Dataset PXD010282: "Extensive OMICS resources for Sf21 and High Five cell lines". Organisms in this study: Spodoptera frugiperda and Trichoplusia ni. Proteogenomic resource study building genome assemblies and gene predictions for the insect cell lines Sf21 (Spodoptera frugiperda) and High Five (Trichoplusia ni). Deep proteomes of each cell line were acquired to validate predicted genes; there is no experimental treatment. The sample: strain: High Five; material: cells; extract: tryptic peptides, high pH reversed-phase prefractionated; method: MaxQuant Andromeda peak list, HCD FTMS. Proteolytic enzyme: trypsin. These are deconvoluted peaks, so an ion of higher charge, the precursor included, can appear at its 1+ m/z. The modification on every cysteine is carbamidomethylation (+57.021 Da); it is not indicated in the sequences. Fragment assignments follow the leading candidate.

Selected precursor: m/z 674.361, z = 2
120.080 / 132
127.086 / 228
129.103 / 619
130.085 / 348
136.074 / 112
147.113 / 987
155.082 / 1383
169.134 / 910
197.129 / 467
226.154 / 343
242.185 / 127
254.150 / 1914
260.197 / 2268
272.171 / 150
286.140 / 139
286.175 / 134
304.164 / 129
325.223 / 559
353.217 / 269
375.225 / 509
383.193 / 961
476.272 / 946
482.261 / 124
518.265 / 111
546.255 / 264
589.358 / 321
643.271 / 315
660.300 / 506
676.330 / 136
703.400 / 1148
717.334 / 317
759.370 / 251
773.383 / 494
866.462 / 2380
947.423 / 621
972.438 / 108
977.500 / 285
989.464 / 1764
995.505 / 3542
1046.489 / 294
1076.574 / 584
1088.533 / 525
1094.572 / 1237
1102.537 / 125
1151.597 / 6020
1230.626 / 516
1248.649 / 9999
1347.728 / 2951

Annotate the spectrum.
127.086	int. PG-CO
129.103	y1-H2O
130.085	y1-NH3
136.074	imm. Y
147.113	y1
155.082	int. PG
169.134	a2
197.129	b2
226.154	a3
242.185	y2-H2O
254.150	b3
260.197	y2
286.140	int. GVE
325.223	a4
353.217	b4
375.225	y3
383.193	int. PGVE
476.272	y4
482.261	b5
546.255	int. PGVEY
589.358	y5
660.300	int. PGVEYN
703.400	y6
759.370	b7
866.462	y7
977.500	y8-H2O
995.505	y8
1076.574	y9-H2O
1088.533	b10
1094.572	y9
1151.597	y10
1230.626	y11-H2O
1248.649	y11

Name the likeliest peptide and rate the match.
1. VPGVEYNITDLK: 0.99